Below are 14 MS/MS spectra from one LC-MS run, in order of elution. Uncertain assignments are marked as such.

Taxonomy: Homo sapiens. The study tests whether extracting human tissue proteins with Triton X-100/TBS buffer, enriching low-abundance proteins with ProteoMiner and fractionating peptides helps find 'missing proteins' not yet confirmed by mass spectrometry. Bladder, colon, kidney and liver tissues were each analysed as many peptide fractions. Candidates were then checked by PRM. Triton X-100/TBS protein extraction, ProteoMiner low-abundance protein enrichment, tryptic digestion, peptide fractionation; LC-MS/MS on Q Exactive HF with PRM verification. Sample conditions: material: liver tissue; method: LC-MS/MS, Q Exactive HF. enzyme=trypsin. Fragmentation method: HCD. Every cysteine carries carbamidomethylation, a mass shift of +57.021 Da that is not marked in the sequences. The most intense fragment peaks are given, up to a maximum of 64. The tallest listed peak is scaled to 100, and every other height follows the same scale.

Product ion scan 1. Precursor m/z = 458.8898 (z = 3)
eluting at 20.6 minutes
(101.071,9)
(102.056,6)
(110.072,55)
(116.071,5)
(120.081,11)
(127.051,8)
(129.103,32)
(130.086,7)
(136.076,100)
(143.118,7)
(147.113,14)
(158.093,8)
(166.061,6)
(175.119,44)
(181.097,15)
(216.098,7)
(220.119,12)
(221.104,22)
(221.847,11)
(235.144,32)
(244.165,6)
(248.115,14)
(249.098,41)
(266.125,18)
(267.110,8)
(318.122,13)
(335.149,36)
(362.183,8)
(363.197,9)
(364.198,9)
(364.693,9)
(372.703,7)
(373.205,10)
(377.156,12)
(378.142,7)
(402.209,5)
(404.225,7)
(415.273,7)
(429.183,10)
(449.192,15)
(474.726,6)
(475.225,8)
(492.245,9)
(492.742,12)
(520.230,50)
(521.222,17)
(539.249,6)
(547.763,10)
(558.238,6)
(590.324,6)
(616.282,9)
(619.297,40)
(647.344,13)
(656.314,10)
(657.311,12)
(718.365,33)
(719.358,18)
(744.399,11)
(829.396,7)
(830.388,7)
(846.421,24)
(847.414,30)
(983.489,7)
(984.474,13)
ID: VYQHQ[+0.9840]VVANCR (prob. 0.75); alternatively VYQ[+0.9840]HQVVANCR (prob. 0.20)
Positional isomers that this scan does not fully resolve.
Peak labels (first sequence): immonium Q 101.071, immonium H 110.072, immonium Y 136.076, y1-NH3 158.093, y1 175.119, a2 235.144, QH internal 266.125, HQ[+0.9840] internal 267.110, y2-NH3 318.122, y2 335.149, a3 363.197, y3 449.192, y8(2+) 492.742, y4 520.230, y5 619.297, b5 657.311, y6 718.365, y7-NH3 830.388, y7 847.414, y8 984.474

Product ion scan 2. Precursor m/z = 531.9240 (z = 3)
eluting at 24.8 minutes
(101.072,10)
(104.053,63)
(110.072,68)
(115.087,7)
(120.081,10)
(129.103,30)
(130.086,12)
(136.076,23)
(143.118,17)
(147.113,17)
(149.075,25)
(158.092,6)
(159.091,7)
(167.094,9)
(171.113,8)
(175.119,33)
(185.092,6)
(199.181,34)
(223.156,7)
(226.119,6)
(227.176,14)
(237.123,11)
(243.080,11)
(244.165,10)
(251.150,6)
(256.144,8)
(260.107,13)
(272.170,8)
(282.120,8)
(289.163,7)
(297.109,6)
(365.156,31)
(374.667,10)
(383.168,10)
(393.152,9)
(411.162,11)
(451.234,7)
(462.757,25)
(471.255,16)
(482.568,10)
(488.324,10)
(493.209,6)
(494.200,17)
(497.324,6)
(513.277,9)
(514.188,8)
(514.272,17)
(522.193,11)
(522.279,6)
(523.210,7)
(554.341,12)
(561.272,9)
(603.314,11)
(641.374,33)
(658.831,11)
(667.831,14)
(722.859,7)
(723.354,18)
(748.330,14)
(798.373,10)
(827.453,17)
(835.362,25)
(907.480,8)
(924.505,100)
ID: MQQ[+0.9840]SGHPWSGPKPR (prob. 0.99)
Modifications: deamidation on Q3
Formula: C69H104N22O20S
Cleavages seen: 9 of 13
Peak labels: immonium Q 101.072, immonium M 104.053, immonium H 110.072, y1-NH3 158.092, immonium W 159.091, y1 175.119, b2-NH3 243.080, b2 260.107, y2 272.170, SGH internal 282.120, Q[+0.9840]SGH internal 411.162, y8(2+) 462.757, y4 497.324, y9-H2O(2+) 522.279, y5 554.341, y11(2+) 603.314, y6 641.374, y12-H2O(2+) 658.831, y12(2+) 667.831, y13-H2O(2+) 722.859, y13-NH3(2+) 723.354, y7 827.453, y8-NH3 907.480, y8 924.505

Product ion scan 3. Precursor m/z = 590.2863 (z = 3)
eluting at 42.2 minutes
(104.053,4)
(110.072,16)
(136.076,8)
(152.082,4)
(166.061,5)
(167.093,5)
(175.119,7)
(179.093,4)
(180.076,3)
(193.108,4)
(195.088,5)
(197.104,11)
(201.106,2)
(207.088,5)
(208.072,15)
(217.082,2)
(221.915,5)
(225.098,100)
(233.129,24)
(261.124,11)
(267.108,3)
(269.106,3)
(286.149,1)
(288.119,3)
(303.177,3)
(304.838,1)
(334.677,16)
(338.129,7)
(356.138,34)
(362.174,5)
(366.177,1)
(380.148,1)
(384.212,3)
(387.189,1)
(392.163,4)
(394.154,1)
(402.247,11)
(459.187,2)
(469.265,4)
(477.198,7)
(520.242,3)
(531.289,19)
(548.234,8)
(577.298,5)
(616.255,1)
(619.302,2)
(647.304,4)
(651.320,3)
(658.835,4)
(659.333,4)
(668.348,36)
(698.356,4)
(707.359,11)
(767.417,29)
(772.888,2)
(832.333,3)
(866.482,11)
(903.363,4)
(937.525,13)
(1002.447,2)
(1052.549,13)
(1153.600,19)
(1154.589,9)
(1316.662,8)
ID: SHMPYTDAVVHEVQR (prob. 0.99)
Modifications: none
Formula: C76H117N23O24S
Cleavages seen: 13 of 14
Peak labels: immonium M 104.053, immonium H 110.072, immonium Y 136.076, y1 175.119, a2 197.104, b2-H2O 207.088, TD internal 217.082, b2 225.098, PY-CO internal 233.129, PY internal 261.124, HE internal 267.108, HM internal 269.106, y2-NH3 286.149, TDA internal 288.119, y2 303.177, y5(2+) 334.677, b3-H2O 338.129, b3 356.138, PYT internal 362.174, VHE internal 366.177, YTD internal 380.148, y6(2+) 384.212, TDAV internal 387.189, MPY internal 392.163, y3 402.247, y8(2+) 469.265, PYTD internal 477.198, y4 531.289, PYTDA internal 548.234, y10(2+) 577.298, b5 616.255, PYTDAV internal 647.304, y5-NH3 651.320, y11(2+) 658.835, y11(2+) 13C 659.333, y5 668.348, y12-H2O(2+) 698.356, y12(2+) 707.359, y6 767.417, y13(2+) 772.888, b7 832.333, y7 866.482, b8 903.363, y8 937.525, b9 1002.447, y9 1052.549, y10 1153.600, y11 1316.662

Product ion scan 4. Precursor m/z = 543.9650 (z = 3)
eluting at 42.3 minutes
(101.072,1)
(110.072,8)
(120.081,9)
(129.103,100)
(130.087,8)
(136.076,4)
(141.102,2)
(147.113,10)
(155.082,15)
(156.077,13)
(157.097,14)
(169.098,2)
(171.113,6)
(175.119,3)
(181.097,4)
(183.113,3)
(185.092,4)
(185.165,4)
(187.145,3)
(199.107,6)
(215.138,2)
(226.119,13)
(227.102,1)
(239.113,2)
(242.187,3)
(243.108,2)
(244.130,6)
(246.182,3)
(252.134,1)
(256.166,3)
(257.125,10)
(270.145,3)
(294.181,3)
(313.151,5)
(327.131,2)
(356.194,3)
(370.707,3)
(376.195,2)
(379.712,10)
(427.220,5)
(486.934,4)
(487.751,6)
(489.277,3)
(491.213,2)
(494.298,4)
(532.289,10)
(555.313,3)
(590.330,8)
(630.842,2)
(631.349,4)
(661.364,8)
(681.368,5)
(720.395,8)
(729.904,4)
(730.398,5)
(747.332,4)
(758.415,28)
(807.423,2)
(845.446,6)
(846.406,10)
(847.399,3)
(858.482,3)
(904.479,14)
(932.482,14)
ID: [+43.0058]-KPTLDKPSPETFVK (prob. 0.98)
Modifications: carbamylation on the N-terminus
Formula: C74H120N18O23
Cleavages seen: 9 of 13
Peak labels: immonium F 120.081, y1-H2O 129.103, y1-NH3 130.087, y1 147.113, y2 246.182, b2-NH3 252.134, y13(3+) 486.934, y4 494.298, y11(2+) 630.842, y12(2+) 681.368, y6 720.395, y13(2+) 729.904, y7 807.423, y8 904.479

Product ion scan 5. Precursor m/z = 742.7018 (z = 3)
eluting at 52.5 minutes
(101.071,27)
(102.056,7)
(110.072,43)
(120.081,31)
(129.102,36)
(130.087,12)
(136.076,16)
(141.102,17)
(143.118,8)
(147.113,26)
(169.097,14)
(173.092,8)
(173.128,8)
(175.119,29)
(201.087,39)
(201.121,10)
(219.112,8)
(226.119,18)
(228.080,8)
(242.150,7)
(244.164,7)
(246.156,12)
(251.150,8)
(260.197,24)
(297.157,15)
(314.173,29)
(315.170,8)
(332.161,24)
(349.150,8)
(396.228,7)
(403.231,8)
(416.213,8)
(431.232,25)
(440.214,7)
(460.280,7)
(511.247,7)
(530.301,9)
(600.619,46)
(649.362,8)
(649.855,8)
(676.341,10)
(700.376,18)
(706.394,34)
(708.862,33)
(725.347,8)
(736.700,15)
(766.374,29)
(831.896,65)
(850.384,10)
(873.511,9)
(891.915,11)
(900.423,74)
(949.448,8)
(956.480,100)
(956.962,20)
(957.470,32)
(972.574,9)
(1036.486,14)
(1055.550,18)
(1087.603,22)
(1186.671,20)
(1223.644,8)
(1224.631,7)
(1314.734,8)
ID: EALIHMDQNFGNRPVTPMR (prob. 0.90)
Modifications: none
Formula: C95H152N30O28S2
Cleavages seen: 8 of 18
Peak labels: immonium Q 101.071, a1 102.056, immonium H 110.072, immonium F 120.081, a2 173.092, y1 175.119, b2 201.087, b3 314.173, y6 700.376, y12(2+) 708.862, precursor-H2O(3+) 736.700, y13(2+) 766.374, y14(2+) 831.896, y15-NH3(2+) 891.915, y15(2+) 900.423, y16(2+) 956.962, y16(2+) 13C 957.470
Probable co-eluting peptide: SPFVVPVASPSGDAR (2+, m/z 743.39): y2 246.156, b3 332.161, b4 431.232, b5 530.301, y10 956.480, y11 1055.550

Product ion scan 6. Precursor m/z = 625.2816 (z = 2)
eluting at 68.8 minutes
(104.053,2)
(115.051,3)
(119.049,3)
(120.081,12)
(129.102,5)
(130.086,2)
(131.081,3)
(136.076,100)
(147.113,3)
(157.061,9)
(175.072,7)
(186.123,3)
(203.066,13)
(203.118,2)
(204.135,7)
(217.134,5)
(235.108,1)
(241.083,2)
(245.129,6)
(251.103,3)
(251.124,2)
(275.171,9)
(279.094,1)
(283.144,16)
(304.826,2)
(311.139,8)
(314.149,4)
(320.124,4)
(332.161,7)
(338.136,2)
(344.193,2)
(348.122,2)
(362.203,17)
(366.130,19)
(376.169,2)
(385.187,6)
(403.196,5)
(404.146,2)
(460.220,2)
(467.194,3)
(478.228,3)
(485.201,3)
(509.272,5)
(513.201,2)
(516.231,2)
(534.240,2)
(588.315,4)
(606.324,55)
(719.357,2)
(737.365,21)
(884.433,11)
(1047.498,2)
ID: SDYFMPFSAGK (prob. 0.75); alternatively SN[+0.9840]YFMPFSAGK (prob. 0.10)
The evidence is split between these peptides.
Peak labels (first sequence): immonium M 104.053, immonium F 120.081, y1-H2O 129.102, y1-NH3 130.086, immonium Y 136.076, y1 147.113, a2 175.072, y2-H2O 186.123, b2 203.066, y2 204.135, PF-CO internal 217.134, FS internal 235.108, PF internal 245.129, y3 275.171, YF-CO internal 283.144, YF internal 311.139, PFS-H2O internal 314.149, PFS internal 332.161, a3 338.136, y4-H2O 344.193, b3-H2O 348.122, y4 362.203, b3 366.130, FMP internal 376.169, PFSA internal 403.196, PFSAG internal 460.220, a4 485.201, y5 509.272, b4 513.201, y6-H2O 588.315, y6 606.324, y7-H2O 719.357, y7 737.365, y8 884.433, y9 1047.498

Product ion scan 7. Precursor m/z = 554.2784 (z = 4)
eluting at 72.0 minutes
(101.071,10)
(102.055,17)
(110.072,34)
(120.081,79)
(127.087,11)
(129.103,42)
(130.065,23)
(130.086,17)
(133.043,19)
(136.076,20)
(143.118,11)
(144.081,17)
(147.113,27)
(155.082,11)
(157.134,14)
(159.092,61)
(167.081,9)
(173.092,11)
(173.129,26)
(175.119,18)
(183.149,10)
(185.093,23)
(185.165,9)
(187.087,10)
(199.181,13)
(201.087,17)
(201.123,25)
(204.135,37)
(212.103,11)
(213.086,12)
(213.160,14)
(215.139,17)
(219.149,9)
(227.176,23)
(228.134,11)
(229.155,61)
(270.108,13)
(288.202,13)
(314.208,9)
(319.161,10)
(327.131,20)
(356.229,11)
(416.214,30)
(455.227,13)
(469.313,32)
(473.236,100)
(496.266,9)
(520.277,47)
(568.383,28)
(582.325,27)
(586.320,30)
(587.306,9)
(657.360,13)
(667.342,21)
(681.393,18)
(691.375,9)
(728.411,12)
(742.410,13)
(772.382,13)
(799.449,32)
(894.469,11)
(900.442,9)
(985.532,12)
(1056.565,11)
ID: KGAVLVCAWAEEGADALGPDGK (prob. 0.99)
Modifications: only the fixed ones
Formula: C96H152N26O32S
Cleavages seen: 16 of 21
Peak labels: immonium E 102.055, GP-CO internal 127.087, y1-H2O 129.103, y1-NH3 130.086, immonium C(cam) 133.043, y1 147.113, GP internal 155.082, immonium W 159.092, AE-CO internal 173.092, PD-CO internal 185.093, VL-CO internal 185.165, AE internal 201.087, y2 204.135, PD internal 213.086, VL internal 213.160, GAV internal 228.134, GPD internal 270.108, y3 319.161, GPDG internal 327.131, b4 356.229, y4 416.214, y5-H2O 455.227, b5 469.313, y5 473.236, b10-NH3(2+) 520.277, b6 568.383, y6 586.320, y7 657.360, b7 728.411, y8 772.382, b8 799.449, y10 900.442, b9 985.532, b10 1056.565

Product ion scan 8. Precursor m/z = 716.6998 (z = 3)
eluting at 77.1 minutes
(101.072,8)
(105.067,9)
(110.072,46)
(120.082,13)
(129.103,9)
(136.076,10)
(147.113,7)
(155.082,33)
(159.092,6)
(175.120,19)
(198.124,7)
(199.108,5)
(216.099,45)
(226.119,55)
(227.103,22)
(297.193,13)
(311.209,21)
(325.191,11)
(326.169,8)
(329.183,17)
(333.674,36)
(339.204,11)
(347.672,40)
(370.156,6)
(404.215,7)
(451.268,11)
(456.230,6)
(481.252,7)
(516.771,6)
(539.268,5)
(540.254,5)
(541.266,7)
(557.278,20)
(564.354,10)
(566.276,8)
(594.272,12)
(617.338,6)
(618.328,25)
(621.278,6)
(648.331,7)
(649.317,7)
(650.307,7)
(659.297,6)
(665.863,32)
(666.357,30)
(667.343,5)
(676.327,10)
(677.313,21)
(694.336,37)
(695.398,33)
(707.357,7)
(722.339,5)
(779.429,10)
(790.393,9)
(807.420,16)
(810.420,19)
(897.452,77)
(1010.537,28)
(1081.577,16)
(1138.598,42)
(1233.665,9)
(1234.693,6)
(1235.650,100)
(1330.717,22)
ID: [+42.0106]-MQIM[+15.9949]THLPGAISDMIYIR (prob. 0.60); alternatively [+42.0106]-M[+15.9949]QIMTHLPGAISDMIYIR (prob. 0.30)
Positional isomers that this scan does not fully resolve.
Peak labels (first sequence): immonium Q 101.072, immonium H 110.072, immonium Y 136.076, PG internal 155.082, y1 175.120, PGA internal 226.119, GAIS internal 329.183, LPGA internal 339.204, y3 451.268, PGAISD internal 541.266, y4 564.354, y11(2+) 618.328, y12-H2O(2+) 665.863, y12-NH3(2+) 666.357, y5 695.398, y6 810.420, y7 897.452, y8 1010.537, y9 1081.577, y10 1138.598, y11 1235.650, y12-H2O 1330.717

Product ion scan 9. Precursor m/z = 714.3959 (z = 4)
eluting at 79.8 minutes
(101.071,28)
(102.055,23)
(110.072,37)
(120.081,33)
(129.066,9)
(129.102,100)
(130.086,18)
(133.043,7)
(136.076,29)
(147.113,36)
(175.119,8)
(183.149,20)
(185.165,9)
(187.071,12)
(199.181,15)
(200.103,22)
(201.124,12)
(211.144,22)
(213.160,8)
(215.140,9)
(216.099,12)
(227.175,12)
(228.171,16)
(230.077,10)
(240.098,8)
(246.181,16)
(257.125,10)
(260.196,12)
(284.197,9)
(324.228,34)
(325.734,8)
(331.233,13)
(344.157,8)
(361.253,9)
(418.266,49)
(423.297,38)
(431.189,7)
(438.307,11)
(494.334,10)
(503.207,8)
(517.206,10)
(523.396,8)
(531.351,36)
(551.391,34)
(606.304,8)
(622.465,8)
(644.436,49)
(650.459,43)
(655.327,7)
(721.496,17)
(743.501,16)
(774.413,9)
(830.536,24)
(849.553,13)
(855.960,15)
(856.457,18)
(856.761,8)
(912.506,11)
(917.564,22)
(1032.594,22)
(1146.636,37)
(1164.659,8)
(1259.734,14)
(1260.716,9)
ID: KVPILVAQEGESSQQLNDSSVIISALK isolated at M+1 (prob. 0.90)
Modifications: none
Formula: C124H213N33O43
Cleavages seen: 18 of 26
Peak labels: immonium Q 101.071, immonium E 102.055, y1-H2O 129.102, y1-NH3 130.086, y1 147.113, LV-CO internal 185.165, EG internal 187.071, IL-CO internal 199.181, AQ internal 200.103, y4-NH3(2+) 201.124, b2-NH3 211.144, LV internal 213.160, SQ internal 216.099, IL internal 227.175, b2 228.171, ND internal 230.077, QQ internal 257.125, y2 260.196, LVA internal 284.197, PIL internal 324.228, b6(2+) 325.734, y3 331.233, SQQ internal 344.157, b7(2+) 361.253, y4 418.266, VPIL internal 423.297, SSQQ internal 431.189, b4 438.307, PILVA internal 494.334, a5 523.396, y5 531.351, b5 551.391, a6 622.465, y6 644.436, b6 650.459, b7 721.496, y7 743.501, y8 830.536, b8 849.553, y9 917.564, y10 1032.594, y11 1146.636, b11 1164.659

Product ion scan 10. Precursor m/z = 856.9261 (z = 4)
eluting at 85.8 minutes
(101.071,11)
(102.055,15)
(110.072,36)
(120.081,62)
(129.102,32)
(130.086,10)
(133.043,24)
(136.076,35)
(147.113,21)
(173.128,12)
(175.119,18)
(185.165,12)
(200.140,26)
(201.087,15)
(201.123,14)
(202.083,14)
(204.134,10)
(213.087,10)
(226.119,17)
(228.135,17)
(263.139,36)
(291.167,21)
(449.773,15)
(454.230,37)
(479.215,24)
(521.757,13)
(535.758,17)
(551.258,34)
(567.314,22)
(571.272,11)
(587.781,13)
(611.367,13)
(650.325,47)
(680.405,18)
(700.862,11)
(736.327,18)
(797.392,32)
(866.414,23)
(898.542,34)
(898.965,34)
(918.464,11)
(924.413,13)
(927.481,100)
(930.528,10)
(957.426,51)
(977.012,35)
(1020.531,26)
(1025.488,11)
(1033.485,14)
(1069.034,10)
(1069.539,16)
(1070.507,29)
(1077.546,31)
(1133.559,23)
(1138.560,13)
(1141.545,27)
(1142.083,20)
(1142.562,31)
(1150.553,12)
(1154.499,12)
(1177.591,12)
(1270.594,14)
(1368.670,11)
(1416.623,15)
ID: DNLHAVFCLAENSVGPNATRPDDIHLLYSGK isolated at M+1 (prob. 0.90)
Modifications: only the fixed ones
Formula: C149H231N43O48S
Cleavages seen: 18 of 30
Peak labels: immonium E 102.055, immonium H 110.072, immonium F 120.081, y1-H2O 129.102, y1-NH3 130.086, immonium C(cam) 133.043, immonium Y 136.076, y1 147.113, NL-CO internal 200.140, AE internal 201.087, a2 202.083, y2 204.134, PD internal 213.087, NL internal 228.135, y3 291.167, y4 454.230, b8(2+) 479.215, b9(2+) 535.758, b5 551.258, y5 567.314, b10(2+) 571.272, b6 650.325, y6 680.405, b13(2+) 736.327, b7 797.392, y16(2+) 898.965, y17-H2O(2+) 918.464, y17(2+) 927.481, y8 930.528, b8 957.426, y18(2+) 977.012, y19(2+) 1020.531, y20-NH3(2+) 1069.034, y20-NH3(2+) 13C 1069.539, b9 1070.507, y20(2+) 1077.546, y21-NH3(2+) 1133.559, b10 1141.545, y21(2+) 1142.083, y22(2+) 1177.591, b11 1270.594

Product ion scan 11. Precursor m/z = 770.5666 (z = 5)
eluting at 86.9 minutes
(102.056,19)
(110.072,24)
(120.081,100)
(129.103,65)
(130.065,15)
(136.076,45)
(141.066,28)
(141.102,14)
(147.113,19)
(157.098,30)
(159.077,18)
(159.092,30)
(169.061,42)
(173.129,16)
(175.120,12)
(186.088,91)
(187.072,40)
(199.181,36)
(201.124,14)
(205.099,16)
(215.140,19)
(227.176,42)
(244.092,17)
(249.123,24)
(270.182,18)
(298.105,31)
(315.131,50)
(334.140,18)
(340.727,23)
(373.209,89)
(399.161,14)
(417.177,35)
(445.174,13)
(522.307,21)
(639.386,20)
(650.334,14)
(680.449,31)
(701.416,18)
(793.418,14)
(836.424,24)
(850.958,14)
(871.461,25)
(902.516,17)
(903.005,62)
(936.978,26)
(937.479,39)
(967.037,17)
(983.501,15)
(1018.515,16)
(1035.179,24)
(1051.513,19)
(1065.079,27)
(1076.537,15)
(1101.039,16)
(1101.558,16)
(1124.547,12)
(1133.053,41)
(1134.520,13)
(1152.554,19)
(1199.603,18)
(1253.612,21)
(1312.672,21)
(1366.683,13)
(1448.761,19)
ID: ANEFGEVDLNHASSLGGDYMGVHPM[+15.9949]GLFWSLKPEK (prob. 0.90)
Modifications: oxidation on M25
Formula: C172H254N44O53S2
Cleavages seen: 11 of 34
Peak labels: immonium E 102.056, immonium H 110.072, immonium F 120.081, y1-H2O 129.103, immonium Y 136.076, AS-H2O internal 141.066, y1 147.113, GV internal 157.098, AS internal 159.077, immonium W 159.092, b2-NH3 169.061, SL-CO internal 173.129, b2 186.088, GE internal 187.072, SL internal 201.124, FG internal 205.099, NE internal 244.092, b3-NH3 298.105, b3 315.131, EFG internal 334.140, y3 373.209, b4-NH3 445.174, y6 701.416, y13(2+) 793.418, y15(2+) 871.461, y16(2+) 936.978, y16(2+) 13C 937.479, y17(2+) 1018.515, y20-NH3(2+) 1124.547, y20(2+) 1133.053, y12 1448.761

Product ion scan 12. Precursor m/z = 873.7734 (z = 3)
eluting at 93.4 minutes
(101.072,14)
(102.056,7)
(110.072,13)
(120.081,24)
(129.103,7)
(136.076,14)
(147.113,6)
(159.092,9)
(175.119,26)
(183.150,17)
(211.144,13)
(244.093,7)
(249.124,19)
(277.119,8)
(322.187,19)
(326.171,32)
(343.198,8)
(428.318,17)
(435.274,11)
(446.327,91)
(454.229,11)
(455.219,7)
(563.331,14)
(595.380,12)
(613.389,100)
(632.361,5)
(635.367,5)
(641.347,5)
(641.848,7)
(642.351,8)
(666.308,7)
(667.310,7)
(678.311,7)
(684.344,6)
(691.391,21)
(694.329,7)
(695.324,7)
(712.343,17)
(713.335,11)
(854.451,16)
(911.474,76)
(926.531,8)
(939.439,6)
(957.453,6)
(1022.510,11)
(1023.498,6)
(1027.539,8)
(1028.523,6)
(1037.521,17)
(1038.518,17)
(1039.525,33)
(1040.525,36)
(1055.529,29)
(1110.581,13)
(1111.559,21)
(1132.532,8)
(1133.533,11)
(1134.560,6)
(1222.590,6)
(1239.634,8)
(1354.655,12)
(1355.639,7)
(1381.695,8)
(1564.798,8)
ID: EFANIHPFVPLDQAQ[+0.9840]GYQQLFR (prob. 0.95)
Modifications: deamidation on Q15
Formula: C122H175N31O34
Cleavages seen: 14 of 21
Peak labels: immonium Q 101.072, a1 102.056, immonium H 110.072, immonium F 120.081, immonium Y 136.076, y1 175.119, PL-CO internal 183.150, PL internal 211.144, DQ internal 244.093, a2 249.124, b2 277.119, y2 322.187, PLD internal 326.171, y3 435.274, PLDQ internal 454.229, y4 563.331, a6 684.344, y5 691.391, b6-H2O 694.329, b6-NH3 695.324, b6 712.343, y6 854.451, y7 911.474, b8-NH3 939.439, y8-NH3 1023.498, a9 1027.539, b9-H2O 1037.521, b9-NH3 1038.518, y8 1040.525, b9 1055.529, y9 1111.559, b10-H2O 1134.560, y10-NH3 1222.590, y10 1239.634, y11 1354.655, y13 1564.798

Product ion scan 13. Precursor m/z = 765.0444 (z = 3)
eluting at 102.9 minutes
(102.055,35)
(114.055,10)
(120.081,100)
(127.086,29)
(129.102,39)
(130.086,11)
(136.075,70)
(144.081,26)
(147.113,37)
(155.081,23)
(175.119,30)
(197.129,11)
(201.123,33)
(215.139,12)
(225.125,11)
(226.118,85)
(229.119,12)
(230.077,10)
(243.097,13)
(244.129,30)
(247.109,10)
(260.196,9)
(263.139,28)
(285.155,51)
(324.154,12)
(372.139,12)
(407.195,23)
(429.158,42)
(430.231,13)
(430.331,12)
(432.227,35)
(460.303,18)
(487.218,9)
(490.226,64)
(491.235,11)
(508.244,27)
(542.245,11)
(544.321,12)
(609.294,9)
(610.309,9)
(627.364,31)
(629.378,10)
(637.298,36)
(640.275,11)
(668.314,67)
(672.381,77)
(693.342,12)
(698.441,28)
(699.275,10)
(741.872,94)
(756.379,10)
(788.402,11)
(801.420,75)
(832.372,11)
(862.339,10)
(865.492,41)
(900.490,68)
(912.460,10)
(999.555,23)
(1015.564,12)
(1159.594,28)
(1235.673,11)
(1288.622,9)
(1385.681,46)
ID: [+43.0058]-TVYTFVGPPECVVEGALNAAR (prob. 0.99)
Modifications: carbamylation on the N-terminus
Formula: C101H157N27O32S
Cleavages seen: 13 of 20
Peak labels: immonium E 102.055, immonium F 120.081, GP-CO internal 127.086, immonium Y 136.075, GP internal 155.081, y1 175.119, VE-CO internal 201.123, b2-H2O 226.118, VE internal 229.119, b2 244.129, VY internal 263.139, PPE internal 324.154, b3 407.195, b4-H2O 490.226, b4 508.244, y5 544.321, b5-H2O 637.298, y7 672.381, y13(2+) 693.342, y14(2+) 741.872, y8 801.420, y9 900.490, y10 999.555, y11 1159.594, y12 1288.622, y13 1385.681

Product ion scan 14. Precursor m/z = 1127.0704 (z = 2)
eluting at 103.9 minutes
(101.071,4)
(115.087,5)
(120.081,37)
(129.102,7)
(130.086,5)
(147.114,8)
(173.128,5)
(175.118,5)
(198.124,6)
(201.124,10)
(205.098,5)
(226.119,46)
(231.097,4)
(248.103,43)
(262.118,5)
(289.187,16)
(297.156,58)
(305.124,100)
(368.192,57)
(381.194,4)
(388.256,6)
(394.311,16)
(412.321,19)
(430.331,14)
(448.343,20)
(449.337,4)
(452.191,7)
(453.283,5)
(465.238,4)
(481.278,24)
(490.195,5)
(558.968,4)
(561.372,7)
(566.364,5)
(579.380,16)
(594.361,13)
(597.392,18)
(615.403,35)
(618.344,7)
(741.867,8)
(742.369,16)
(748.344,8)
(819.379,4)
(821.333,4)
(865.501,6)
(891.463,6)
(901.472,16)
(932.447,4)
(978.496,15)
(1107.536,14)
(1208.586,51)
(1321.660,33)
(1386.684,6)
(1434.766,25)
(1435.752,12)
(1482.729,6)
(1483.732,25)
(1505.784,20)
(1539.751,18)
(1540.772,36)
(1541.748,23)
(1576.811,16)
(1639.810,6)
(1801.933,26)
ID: [+43.0058]-GFGFPQAALITESCITEVAAK (prob. 0.99)
Modifications: carbamylation on the N-terminus
Formula: C100H157N25O32S
Cleavages seen: 15 of 20
Peak labels: immonium Q 101.071, immonium F 120.081, y1-H2O 129.102, y1-NH3 130.086, y1 147.114, PQ-CO internal 198.124, y2-NH3 201.124, FG internal 205.098, PQ internal 226.119, TE internal 231.097, b2 248.103, y3 289.187, PQA internal 297.156, b3 305.124, PQAA internal 368.192, y4 388.256, b4 452.191, PQAAL internal 481.278, ESCI internal 490.195, PQAALI internal 594.361, y6 618.344, b7 748.344, b8 819.379, y8 891.463, y17(2+) 901.472, b9 932.447, y9 978.496, y10 1107.536, y11 1208.586, y12 1321.660, y13 1434.766, y14 1505.784, y15 1576.811, y17 1801.933